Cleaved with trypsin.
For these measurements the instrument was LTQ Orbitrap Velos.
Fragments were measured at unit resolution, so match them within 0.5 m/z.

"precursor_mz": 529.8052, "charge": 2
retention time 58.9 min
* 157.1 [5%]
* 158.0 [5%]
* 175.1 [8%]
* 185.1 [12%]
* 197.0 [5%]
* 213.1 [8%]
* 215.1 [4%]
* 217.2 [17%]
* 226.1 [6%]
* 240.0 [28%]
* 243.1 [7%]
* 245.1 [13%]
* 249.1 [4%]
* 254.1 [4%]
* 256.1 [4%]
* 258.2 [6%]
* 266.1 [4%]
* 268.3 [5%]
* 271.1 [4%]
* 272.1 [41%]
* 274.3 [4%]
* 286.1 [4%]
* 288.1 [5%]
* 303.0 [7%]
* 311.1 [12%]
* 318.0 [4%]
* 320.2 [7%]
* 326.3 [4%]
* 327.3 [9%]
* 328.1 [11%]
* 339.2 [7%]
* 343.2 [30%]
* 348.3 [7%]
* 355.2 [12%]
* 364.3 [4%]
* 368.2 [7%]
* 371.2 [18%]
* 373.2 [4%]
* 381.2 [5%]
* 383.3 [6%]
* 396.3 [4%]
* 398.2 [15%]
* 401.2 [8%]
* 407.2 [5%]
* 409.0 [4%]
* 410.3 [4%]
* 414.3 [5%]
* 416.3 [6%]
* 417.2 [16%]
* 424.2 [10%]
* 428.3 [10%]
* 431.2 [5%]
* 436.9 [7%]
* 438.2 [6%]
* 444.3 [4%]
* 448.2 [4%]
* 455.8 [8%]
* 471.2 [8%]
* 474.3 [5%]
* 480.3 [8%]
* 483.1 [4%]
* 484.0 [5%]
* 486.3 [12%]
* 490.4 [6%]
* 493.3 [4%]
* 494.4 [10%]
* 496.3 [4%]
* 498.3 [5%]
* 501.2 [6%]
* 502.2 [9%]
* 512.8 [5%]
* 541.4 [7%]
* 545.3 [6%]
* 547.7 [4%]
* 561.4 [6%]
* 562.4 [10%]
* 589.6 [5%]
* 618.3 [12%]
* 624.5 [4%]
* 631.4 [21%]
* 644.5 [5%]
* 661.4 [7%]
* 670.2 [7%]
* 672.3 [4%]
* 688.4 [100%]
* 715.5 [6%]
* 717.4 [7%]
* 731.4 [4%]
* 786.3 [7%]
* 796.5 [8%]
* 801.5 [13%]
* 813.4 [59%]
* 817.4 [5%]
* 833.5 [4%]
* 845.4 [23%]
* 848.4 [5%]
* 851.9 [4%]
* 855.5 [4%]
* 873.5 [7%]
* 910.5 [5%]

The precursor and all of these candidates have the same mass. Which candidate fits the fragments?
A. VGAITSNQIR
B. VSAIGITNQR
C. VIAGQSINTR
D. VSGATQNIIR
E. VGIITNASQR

Option B. Counting the matched b and y ions gives 5 for A, 13 for B, 3 for C, 6 for D and 8 for E.

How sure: 99%
Fragment ions: 175.1 (y1) | 417.2 (y3) | 631.4 (y5) | 688.4 (y6) | 801.5 (y7) | 480.3 (y9++) | 258.2 (b3) | 371.2 (b4) | 428.3 (b5) | 541.4 (b6) | 157.1 (y1-H2O) | 501.2 (y4-NH3) | 855.5 (y8-NH3) | 410.3 (b5-H2O) | 624.5 (b7-H2O) | 343.2 (a4)